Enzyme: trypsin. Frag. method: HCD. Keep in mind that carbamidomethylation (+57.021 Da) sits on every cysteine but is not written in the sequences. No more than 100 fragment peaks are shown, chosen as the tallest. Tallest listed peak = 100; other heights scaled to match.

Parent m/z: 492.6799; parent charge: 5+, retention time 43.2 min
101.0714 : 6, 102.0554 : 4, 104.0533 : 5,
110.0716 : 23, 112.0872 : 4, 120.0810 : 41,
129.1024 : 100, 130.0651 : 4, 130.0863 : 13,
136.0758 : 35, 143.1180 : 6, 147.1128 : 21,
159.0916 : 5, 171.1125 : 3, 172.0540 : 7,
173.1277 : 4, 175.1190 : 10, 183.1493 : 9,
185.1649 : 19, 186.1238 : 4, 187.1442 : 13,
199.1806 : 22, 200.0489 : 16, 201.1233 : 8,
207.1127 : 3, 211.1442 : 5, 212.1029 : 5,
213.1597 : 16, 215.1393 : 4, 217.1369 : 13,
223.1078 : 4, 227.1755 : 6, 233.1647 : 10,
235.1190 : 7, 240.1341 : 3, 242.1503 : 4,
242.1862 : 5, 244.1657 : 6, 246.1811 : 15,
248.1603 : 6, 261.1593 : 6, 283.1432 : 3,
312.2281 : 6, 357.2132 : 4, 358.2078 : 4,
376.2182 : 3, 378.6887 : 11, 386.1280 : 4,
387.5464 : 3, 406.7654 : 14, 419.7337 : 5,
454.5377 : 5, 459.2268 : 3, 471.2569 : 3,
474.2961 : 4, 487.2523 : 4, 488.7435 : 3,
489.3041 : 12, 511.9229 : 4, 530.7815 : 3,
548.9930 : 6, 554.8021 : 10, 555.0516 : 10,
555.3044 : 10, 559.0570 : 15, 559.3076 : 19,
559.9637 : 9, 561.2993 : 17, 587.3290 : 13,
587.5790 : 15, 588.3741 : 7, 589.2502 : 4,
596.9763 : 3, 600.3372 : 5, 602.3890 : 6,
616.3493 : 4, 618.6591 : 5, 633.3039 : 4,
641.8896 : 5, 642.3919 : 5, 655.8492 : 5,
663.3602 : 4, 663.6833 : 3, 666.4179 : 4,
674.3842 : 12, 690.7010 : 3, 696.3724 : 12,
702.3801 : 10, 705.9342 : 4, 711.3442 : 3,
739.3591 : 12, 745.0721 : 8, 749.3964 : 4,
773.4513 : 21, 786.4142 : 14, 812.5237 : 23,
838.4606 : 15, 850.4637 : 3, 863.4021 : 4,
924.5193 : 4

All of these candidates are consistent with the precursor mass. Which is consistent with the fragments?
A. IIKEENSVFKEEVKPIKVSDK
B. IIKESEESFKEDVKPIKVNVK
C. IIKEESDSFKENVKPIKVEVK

Candidate C.

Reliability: 99%
Assigned peaks: 102.0554 E immonium; 120.0810 F immonium; 129.1024 y1-H2O; 130.0863 y1-NH3; 147.1128 y1; 199.1806 a2; 227.1755 b2; 246.1811 y2; 357.2132 y3-H2O; 406.7654 y7^2+; 471.2569 int(KENV); 474.2961 y4; 548.9930 y14^3+; 587.3290 y15^3+; 602.3890 y5; 616.3493 y16^3+; 641.8896 y11^2+; 642.3919 y11^2+ 13C; 666.4179 int(PIKVEV); 702.3801 y18^3+; 705.9342 y12^2+; 745.0721 y19^3+; 812.5237 y7